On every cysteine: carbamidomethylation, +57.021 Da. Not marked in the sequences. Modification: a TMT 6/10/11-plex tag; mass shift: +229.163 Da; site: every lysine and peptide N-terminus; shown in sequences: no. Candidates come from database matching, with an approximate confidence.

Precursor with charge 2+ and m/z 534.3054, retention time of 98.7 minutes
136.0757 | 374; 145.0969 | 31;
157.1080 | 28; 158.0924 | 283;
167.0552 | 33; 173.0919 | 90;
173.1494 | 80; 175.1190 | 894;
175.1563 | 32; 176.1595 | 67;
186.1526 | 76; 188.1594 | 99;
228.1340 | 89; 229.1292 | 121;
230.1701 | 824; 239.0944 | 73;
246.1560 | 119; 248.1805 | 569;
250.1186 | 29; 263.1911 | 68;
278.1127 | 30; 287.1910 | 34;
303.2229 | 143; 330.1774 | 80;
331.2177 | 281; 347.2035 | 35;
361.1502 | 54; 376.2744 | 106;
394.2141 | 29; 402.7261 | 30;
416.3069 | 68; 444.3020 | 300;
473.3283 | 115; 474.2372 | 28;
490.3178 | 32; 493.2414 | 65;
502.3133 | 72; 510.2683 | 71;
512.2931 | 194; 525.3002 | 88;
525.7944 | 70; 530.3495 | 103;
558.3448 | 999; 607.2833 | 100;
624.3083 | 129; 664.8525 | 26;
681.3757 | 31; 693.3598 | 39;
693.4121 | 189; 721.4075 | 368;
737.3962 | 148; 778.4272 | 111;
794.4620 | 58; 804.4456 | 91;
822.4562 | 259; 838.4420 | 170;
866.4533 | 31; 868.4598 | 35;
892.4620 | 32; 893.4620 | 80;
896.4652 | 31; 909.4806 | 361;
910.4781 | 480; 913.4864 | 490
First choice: TLNYTAR, firm
Share of listed intensity explained: 64%
Backbone bonds with an ion: 6 of 6
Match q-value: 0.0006
Source protein: DNA-directed RNA polymerase II subunit RPB4 (POLR2D, O15514)
Neutral mass: 1066.596 Da
Order not fixed by the main ion series: none
Labelled peaks:
136.0757 | 374 Y immonium; 145.0969 | 31 int. TA-CO;
157.1080 | 28 y1-H2O; 158.0924 | 283 y1-NH3;
167.0552 | 33 ?; 173.0919 | 90 int. TA;
173.1494 | 80 ?; 175.1190 | 894 y1;
175.1563 | 32 ?; 176.1595 | 67 ?;
186.1526 | 76 ?; 188.1594 | 99 ?;
228.1340 | 89 int. LN; 229.1292 | 121 y2-NH3;
230.1701 | 824 tag ion; 239.0944 | 73 ?;
246.1560 | 119 y2; 248.1805 | 569 ?;
250.1186 | 29 int. NY-CO; 263.1911 | 68 ?;
278.1127 | 30 int. NY; 287.1910 | 34 ?;
303.2229 | 143 a1; 330.1774 | 80 y3-NH3;
331.2177 | 281 b1; 347.2035 | 35 y3;
361.1502 | 54 ?; 376.2744 | 106 ?;
394.2141 | 29 ?; 402.7261 | 30 ?;
416.3069 | 68 a2; 444.3020 | 300 b2;
473.3283 | 115 ?; 474.2372 | 28 ?;
490.3178 | 32 ?; 493.2414 | 65 y4-NH3;
502.3133 | 72 ?; 510.2683 | 71 y4;
512.2931 | 194 ?; 525.3002 | 88 prec-H2O^2;
525.7944 | 70 prec-NH3^2; 530.3495 | 103 a3;
558.3448 | 999 b3; 607.2833 | 100 y5-NH3;
624.3083 | 129 y5; 664.8525 | 26 ?;
681.3757 | 31 ?; 693.3598 | 39 ?;
693.4121 | 189 a4; 721.4075 | 368 b4;
737.3962 | 148 y6; 778.4272 | 111 ?;
794.4620 | 58 a5; 804.4456 | 91 b5-H2O;
822.4562 | 259 b5; 838.4420 | 170 ?;
866.4533 | 31 ?; 868.4598 | 35 ?;
892.4620 | 32 ?; 893.4620 | 80 ?;
896.4652 | 31 ?; 909.4806 | 361 ?;
910.4781 | 480 ?; 913.4864 | 490 ?

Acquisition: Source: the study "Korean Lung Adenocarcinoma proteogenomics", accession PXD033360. Origin (species): Homo sapiens. Sample details: material: lung tissue; clinical group: never-smoker lung adenocarcinoma without EGFR or ALK alteration; extract: tryptic peptides, high-pH reversed-phase fraction, global proteome; fraction: 23. The digestion used trypsin. Mass spectrometer Q Exactive, fragmentation HCD.